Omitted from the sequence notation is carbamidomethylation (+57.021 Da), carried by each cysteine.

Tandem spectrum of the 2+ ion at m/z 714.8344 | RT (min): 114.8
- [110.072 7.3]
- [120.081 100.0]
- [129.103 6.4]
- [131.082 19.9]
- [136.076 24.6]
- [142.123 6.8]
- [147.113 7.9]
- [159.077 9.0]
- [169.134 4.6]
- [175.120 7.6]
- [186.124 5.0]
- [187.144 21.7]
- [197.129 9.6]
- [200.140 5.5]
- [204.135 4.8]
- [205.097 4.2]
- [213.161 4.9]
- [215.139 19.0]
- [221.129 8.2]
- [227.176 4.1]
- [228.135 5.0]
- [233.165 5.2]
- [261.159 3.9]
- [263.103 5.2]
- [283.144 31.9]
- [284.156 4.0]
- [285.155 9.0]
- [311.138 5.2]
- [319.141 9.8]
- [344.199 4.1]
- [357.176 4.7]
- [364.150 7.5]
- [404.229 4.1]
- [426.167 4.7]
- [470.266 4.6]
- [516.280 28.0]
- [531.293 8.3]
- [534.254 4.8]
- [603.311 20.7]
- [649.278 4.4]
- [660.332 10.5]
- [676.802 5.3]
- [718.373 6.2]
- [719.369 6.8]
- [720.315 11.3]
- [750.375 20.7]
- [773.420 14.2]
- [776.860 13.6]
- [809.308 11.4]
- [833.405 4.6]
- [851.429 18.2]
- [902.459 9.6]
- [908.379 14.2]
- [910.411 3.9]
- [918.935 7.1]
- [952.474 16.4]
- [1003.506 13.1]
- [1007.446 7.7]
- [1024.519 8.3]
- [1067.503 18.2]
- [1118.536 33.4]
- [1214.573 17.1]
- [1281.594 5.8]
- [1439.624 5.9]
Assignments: 175.120 y1 +R; 531.293 y4 +NLE; 660.332 y5 +E; 773.420 y6 +L; 902.459 y7 +E; 1003.506 y8 +T; 1118.536 y9 +D; 1281.594 y10 +Y; 311.138 b2 +FY; 426.167 b3 +D; 283.144 a2; 357.176 internal LEN; 120.081 immonium F; 136.076 immonium Y
Assignment: FYDTELENLER [secure]
Modified residues: none | Molecular formula: C63H93N15O23 | Precursor mass error: -1.8 ppm | Matched intensity: 37% | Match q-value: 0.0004 | Organism: Gallus gallus | Neutral mass: 1427.654 Da
Probable second peptide in the scan: LTFDTTFSPNTGK (2+, m/z 714.85): 147.113 y1; 204.135 y2; 215.139 b2; 516.280 y5; 603.311 y6; 750.375 y7; 851.429 y8; 952.474 y9; 1067.503 y10; 1214.573 y11

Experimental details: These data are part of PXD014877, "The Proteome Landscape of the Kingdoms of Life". The sample: organism: Gallus gallus; fraction: high-pH fraction 7. Peptides were generated by digestion with trypsin. Note that the data were acquired on Q Exactive with HCD fragmentation.